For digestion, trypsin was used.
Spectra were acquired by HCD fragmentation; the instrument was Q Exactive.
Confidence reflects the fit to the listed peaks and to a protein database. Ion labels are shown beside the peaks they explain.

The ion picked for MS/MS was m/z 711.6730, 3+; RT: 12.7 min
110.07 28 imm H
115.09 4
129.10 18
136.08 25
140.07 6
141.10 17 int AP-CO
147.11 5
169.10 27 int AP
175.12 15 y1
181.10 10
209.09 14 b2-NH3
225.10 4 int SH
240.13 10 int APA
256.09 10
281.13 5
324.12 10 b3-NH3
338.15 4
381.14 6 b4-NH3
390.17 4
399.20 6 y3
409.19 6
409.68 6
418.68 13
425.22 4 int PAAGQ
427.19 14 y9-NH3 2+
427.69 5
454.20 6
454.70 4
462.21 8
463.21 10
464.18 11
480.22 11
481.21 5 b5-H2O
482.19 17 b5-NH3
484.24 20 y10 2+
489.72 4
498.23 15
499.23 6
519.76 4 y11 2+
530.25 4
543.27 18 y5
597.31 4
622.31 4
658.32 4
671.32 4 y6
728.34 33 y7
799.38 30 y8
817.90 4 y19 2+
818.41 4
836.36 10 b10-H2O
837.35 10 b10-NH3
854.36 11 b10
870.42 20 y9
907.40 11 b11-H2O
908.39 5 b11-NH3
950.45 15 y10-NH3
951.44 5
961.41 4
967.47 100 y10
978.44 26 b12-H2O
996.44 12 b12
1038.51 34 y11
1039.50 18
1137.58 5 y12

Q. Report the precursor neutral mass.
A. 2131.997 Da, found by subtracting 1.00728 from the m/z and multiplying the difference by 3.

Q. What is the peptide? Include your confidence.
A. QPDGTPGGSGAAVAPAAGQGSHSR
Certainty: 99%

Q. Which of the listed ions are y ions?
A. y1, y3, y5, y6, y7, y8, y9, y10, y11, y12 and y19.